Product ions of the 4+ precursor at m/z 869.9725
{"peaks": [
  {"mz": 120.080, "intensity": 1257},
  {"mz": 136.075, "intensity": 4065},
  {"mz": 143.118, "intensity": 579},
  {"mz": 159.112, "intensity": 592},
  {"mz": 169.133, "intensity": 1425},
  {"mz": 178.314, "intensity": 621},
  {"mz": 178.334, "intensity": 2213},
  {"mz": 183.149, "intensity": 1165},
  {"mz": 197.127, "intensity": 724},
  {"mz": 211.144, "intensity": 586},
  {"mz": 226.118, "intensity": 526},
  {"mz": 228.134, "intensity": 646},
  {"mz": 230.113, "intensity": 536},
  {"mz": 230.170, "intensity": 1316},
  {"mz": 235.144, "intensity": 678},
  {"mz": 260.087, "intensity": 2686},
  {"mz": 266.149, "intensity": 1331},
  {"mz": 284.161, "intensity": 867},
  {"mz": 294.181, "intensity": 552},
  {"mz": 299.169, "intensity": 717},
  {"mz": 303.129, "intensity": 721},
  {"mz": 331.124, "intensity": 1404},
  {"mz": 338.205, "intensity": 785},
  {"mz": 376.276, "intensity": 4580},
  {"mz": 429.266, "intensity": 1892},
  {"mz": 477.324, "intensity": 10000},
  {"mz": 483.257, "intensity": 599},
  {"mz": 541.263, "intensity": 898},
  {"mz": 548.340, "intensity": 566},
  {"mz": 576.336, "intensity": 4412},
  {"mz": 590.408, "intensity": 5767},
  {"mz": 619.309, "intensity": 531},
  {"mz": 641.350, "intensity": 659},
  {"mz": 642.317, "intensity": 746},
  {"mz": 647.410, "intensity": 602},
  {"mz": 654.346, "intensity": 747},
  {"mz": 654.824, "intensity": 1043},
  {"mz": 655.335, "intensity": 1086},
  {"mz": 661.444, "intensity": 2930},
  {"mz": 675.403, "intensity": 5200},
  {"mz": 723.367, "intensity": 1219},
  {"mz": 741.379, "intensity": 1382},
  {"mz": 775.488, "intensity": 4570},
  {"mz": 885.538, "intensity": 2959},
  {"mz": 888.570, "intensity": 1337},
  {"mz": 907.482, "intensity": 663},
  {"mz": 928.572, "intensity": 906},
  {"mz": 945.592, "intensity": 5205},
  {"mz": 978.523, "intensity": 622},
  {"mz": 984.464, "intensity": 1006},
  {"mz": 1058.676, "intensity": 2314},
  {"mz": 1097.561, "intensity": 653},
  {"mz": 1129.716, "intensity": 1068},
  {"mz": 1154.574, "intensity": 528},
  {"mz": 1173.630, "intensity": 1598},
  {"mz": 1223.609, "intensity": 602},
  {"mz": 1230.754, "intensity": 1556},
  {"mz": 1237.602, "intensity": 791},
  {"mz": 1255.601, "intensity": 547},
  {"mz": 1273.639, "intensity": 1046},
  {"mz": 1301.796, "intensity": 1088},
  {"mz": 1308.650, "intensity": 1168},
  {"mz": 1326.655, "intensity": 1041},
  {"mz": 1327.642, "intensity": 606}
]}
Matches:
* SGDAPLTVNELGTAYVSATTGAVATALGLNALTK(tmt), probability 99%
Molecular formula: C149[13C]4H255N38[15N]O52 | Calculated monoisotopic mass: 3475.8613 Da | Error: -0.1 ppm | Bond coverage: 19 of 33 | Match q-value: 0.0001 | Source protein: Sideroflexin-1 (SFXN1, Q9H9B4) | Position in protein: 137-170 | Taxon: Homo sapiens | Order taken from the database: S1-D3, P5-L6, N9-E10, L11-G12, T13-A14, Y15-V23
Explained peaks:
136.075 imm(Y)
183.149 internal PL-CO
211.144 internal PL
228.134 internal LN
230.113 internal GTA
230.170 tag ion
260.087 b3
299.169 internal LNA
303.129 a4
331.124 b4
376.276 y1
477.324 y2
541.263 b6
590.408 y3
642.317 b7
654.346 internal PLTVNE
661.444 y4
723.367 b8-H2O
741.379 b8
775.488 y5
888.570 y6
928.572 y7-NH3
945.592 y7
984.464 b10
1058.676 y8
1129.716 y9
1154.574 b12
1230.754 y10
1237.602 b13-H2O
1301.796 y11
1308.650 b14-H2O
1326.655 b14

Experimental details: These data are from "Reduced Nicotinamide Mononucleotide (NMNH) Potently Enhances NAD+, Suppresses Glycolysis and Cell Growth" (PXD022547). The sample analysed here came from Homo sapiens. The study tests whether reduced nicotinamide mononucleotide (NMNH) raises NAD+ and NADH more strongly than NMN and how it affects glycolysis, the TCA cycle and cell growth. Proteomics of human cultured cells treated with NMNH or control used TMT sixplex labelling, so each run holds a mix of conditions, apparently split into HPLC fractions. Sample details: material: cultured cells. Cleaved with trypsin. The peptide ions were fragmented by HCD; the mass spectrometer was Orbitrap Fusion Lumos.